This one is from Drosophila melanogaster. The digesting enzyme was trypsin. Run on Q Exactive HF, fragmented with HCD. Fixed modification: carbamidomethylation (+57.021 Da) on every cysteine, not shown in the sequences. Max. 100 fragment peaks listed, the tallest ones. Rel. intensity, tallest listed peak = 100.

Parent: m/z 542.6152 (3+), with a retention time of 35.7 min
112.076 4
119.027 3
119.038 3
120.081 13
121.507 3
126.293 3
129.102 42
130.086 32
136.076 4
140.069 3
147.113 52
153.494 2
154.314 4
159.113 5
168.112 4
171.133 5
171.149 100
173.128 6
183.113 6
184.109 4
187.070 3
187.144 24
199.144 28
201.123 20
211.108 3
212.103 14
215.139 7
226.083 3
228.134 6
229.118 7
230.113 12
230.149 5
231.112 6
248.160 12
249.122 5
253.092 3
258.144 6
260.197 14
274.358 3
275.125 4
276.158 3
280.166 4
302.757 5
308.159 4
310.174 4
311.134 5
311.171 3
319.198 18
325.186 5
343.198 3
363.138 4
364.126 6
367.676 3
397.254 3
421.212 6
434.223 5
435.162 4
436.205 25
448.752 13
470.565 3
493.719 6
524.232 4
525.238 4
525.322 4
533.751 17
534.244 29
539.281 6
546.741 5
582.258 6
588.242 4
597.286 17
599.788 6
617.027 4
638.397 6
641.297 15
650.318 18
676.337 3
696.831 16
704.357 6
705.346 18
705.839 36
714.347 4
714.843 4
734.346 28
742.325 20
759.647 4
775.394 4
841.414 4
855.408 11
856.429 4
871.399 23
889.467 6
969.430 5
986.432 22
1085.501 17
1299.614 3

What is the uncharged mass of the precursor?
Evaluating 3 × (m/z − 1.00728) gives 1624.824 Da.

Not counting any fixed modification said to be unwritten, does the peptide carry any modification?
No.

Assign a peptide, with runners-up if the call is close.
VVQTIVDHHYDATK 0.99

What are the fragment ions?
m/z 171.149: a2+
m/z 147.113: y1+
m/z 129.102: y1-H2O+
m/z 705.839: y12-NH3++
m/z 130.086: y1-NH3+
m/z 534.244: y9-H2O++
m/z 734.346: y6+
m/z 199.144: b2+
m/z 436.205: y7++
m/z 187.144: int. TI-CO
m/z 871.399: y7+
m/z 986.432: y8+
m/z 319.198: y3+
m/z 650.318: y11++
m/z 705.346: y12-H2O++
m/z 597.286: y5+
m/z 1085.501: y9+
m/z 212.103: int. QT-H2O
m/z 248.160: y2+
m/z 230.113: int. QT
m/z 215.139: int. TI
m/z 493.719: y8++
m/z 228.134: int. VQ
m/z 434.223: y4+
m/z 325.186: int. QTI-H2O
m/z 230.149: y2-H2O+
m/z 714.843: y12++ M+1
m/z 136.076: Y immonium
m/z 714.347: y12++
m/z 275.125: int. HH
m/z 310.174: b3-NH3+
m/z 253.092: int. DH
m/z 367.676: y6++
m/z 187.070: int. DA
m/z 343.198: int. QTI

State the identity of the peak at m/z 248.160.
The annotation at m/z 248.160 is y2+, which stands for the last 2 residues (TK), charge 1+.

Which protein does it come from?
Kazachoc, isoform D (kcc, Q8MLQ5), residues 922 to 935.